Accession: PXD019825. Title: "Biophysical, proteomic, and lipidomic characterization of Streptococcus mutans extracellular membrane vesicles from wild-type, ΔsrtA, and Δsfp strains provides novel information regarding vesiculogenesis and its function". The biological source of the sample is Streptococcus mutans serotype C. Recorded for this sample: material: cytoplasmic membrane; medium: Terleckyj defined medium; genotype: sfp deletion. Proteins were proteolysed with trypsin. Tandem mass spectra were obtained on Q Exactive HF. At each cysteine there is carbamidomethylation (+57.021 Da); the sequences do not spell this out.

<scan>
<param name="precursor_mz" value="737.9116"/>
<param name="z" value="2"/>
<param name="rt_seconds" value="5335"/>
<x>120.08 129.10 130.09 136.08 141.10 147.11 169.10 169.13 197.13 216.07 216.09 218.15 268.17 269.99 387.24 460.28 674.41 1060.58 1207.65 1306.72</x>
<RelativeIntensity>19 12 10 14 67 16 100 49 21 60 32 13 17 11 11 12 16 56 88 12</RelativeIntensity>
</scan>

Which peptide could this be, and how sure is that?
APVFGSELTIELAK
Probability: 99%

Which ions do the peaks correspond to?
y1 (147.11), y2 (218.15), y4 (460.28), y6 (674.41), y10 (1060.58), y11 (1207.65), y12 (1306.72), b2 (169.10), b3 (268.17), y1-H2O (129.10), y1-NH3 (130.09), a2 (141.10), int. PV-CO (169.13), int. PV (197.13), imm(F) (120.08)

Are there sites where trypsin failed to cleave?
None present.